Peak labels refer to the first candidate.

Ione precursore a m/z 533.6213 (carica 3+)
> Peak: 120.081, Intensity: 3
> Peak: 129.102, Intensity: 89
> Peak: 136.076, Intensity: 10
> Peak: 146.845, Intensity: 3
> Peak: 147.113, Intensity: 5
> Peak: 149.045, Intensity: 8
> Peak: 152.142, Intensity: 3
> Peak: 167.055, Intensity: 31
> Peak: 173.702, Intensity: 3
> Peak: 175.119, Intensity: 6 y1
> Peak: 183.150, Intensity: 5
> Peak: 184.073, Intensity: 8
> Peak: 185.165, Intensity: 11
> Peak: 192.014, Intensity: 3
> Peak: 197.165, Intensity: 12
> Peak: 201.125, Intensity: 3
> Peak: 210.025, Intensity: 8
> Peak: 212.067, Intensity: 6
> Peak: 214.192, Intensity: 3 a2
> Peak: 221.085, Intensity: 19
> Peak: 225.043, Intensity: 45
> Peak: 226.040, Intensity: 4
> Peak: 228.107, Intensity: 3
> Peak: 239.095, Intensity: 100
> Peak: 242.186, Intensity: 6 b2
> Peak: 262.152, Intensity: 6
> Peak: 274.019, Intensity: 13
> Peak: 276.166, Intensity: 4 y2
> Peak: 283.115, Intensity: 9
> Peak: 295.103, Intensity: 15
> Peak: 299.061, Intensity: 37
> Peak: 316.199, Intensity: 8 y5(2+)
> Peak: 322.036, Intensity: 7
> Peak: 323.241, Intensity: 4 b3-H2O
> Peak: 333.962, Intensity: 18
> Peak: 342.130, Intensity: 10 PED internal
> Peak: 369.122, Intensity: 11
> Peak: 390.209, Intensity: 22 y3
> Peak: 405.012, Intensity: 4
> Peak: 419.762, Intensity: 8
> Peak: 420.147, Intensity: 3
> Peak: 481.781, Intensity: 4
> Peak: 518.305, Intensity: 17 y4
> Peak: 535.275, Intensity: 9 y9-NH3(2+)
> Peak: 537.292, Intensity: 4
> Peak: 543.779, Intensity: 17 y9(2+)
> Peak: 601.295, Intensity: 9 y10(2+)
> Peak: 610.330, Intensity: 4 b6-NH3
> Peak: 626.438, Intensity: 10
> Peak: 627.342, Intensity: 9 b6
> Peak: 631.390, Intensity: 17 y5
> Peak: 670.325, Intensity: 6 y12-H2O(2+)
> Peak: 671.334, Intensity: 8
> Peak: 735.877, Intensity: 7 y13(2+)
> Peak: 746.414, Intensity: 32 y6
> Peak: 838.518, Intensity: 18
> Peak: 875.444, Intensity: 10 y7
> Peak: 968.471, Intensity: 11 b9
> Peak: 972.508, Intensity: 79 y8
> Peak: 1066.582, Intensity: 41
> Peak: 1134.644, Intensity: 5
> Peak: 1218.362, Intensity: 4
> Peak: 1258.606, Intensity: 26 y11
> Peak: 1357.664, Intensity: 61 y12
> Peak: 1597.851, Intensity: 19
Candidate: KIVGDNPEDIKNTR, 0.99
Formula: C67H115N21O24
Monoisotopic mass: 1597.8424 Da
Error: -0.2 ppm
Share of listed intensity explained: 37%
Bond coverage: 13 of 13
From protein: Subtilase family protein (SAMN05444388_101751, A0A1M5H8U8)
Organism: Flavobacterium johnsoniae
Neutral mass: 1597.842 Da

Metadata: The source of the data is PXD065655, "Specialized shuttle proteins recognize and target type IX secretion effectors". Derived from Flavobacterium johnsoniae. Cells cross-linked with DSSO, lysed in DDM, anti-GFP agarose pull-down, short SDS-PAGE stacking, in-gel trypsin digest; nanoLC C18 50 cm, Q Exactive Plus, data-dependent top-10 HCD, label-free quantification. Conditions of this sample: strain: CJ1827 (streptomycin-resistant derivative of ATCC 17061); material: cell lysate; medium: Casitone Yeast Extract (CYE); extract: anti-GFP co-immunoprecipitation after DSSO cross-linking. The protease used was trypsin. The measurements were made on Q Exactive Plus. Charge deconvolution was applied to those fragments whose charge was readable.